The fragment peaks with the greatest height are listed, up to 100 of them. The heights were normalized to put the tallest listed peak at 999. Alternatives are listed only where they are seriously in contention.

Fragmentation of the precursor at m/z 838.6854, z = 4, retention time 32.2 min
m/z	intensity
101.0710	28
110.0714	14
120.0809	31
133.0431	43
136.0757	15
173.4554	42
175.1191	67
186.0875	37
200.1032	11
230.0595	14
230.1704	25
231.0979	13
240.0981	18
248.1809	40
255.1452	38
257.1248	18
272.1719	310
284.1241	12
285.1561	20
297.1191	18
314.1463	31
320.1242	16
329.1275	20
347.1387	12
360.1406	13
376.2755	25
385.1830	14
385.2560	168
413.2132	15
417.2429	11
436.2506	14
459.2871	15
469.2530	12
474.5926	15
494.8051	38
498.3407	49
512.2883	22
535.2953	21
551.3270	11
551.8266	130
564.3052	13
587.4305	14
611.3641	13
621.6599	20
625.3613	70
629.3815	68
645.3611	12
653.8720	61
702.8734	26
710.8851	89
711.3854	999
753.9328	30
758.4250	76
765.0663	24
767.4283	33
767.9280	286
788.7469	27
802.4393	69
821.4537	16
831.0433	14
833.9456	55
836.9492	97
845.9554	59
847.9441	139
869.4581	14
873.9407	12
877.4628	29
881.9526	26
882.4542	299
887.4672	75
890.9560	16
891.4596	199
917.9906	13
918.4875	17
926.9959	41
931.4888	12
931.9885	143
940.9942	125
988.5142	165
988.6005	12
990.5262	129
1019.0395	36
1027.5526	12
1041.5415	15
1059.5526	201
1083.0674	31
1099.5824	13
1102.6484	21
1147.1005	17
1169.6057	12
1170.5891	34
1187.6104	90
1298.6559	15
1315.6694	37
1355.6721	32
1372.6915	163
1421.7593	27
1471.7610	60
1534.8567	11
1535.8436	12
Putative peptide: (+229.16)-K(+229.16)VC(+57.02)AANFGDIC(+57.02)SVVGQQATEEMLLPR - 99%
Mods: a TMT 6/10/11-plex tag on the N-terminus, a TMT 6/10/11-plex tag on K1, carbamidomethylation on C3 and carbamidomethylation on C11
Elemental formula: C138[13C]8H241N37[15N]2O44S3
Precursor error: -2.0 ppm
Intensity explained: 82%
Protein's organism: Homo sapiens
Residues whose order the peaks leave open: V2-A4
Fragment ions: 711.3854 (b9^2); 272.1719 (y2); 882.4542 (b12-H2O^2); 767.9280 (b10^2); 1059.5526 (y9); 891.4596 (b12^2); 385.2560 (y3); 988.5142 (y8); 1372.6915 (y12); 931.9885 (b13-H2O^2); 847.9441 (b11^2); 551.8266 (b6^2); 990.5262 (b14^2); 940.9942 (b13^2); 1187.6104 (y10); 758.4250 (y6); 887.4672 (y7); 625.3613 (b7^2); 629.3815 (y5); 175.1191 (y1); 653.8720 (b8^2); 1471.7610 (y13); 498.3407 (y4); 133.0431 (immonium C(cam)); 494.8051 (b5^2); 255.1452 (y2-NH3); 1315.6694 (y11); 186.0875 (AN internal); 1019.0395 (b15^2); 1170.5891 (y10-NH3); 1355.6721 (y12-NH3); 1083.0674 (b16^2); 120.0809 (immonium F); 314.1463 (GQQ internal); 101.0710 (immonium Q); 1421.7593 (b9); 702.8734 (b9-NH3^2); 230.1704 (tag ion); 1102.6484 (b6); 329.1275 (C(+57.02)SV-H2O internal); 285.1561 (VGQ internal); 257.1248 (QQ internal); 1147.1005 (b17^2); 320.1242 (FGD internal); 413.2132 (VGQQ internal); 459.2871 (b4^2); 1041.5415 (y9-H2O); 587.4305 (b1); 869.4581 (y7-H2O); 385.1830 (GQQA internal); 360.1406 (TEE internal); 231.0979 (TE internal); 1169.6057 (y10-H2O); 645.3611 (b8-NH3^2); 347.1387 (C(+57.02)SV internal); 988.6005 (b5); 200.1032 (QA internal); 1534.8567 (b10)

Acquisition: Source organism: Homo sapiens. Sample details: material: sperm from semen; clinical group: normal. Protein digestion was performed with trypsin. Recorded with HCD fragmentation (instrument: Orbitrap Fusion).